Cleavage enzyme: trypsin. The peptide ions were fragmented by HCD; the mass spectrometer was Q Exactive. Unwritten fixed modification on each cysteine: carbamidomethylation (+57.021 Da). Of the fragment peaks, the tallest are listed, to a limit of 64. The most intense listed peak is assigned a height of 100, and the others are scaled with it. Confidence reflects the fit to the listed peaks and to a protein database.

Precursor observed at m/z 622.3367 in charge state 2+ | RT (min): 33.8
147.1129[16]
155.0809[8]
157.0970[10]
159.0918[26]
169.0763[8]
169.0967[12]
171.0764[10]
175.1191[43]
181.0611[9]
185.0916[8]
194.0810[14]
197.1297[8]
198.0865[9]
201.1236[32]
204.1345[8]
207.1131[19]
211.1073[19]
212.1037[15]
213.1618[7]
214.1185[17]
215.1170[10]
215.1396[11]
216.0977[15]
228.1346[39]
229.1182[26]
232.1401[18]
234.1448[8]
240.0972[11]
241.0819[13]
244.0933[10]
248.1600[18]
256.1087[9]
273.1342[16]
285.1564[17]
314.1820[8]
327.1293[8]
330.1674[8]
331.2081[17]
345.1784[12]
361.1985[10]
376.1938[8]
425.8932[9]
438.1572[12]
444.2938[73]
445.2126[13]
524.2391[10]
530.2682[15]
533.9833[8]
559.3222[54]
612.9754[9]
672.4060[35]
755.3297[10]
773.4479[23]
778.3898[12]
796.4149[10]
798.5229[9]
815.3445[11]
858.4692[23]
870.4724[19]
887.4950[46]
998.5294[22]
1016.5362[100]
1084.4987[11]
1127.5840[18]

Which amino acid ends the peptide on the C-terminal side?
Residue: arginine (R).

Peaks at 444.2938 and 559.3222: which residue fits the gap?
The gap amounts to 115.0284; the matching residue is aspartate (D) at residue mass 115.0269.

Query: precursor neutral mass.
The calculation (m/z − 1.00728) × 2 returns 1242.659 Da.

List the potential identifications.
VQENTIDLVGR
Estimated probability: 99%

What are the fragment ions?
  157.10 int. VG
  175.12 y1
  197.13 int. TI-H2O
  198.09 int. NT-H2O
  201.12 int. ID-CO
  211.11 b2-NH3
  213.16 int. LV
  215.12 y2-NH3
  215.14 int. TI
  216.10 int. NT
  228.13 b2
  229.12 int. ID
  232.14 y2
  244.09 int. EN
  314.18 y3-NH3
  330.17 int. TID
  331.21 y3
  444.29 y4
  559.32 y5
  672.41 y6
  773.45 y7
  870.47 y8-NH3
  887.50 y8
  998.53 y9-H2O
  1016.54 y9

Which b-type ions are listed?
b2.

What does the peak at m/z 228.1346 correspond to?
Ion: b2. m/z: 228.1346. Corresponds to the first 2 residues (VQ), charge 1+.

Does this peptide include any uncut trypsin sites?
Missed cleavages: none.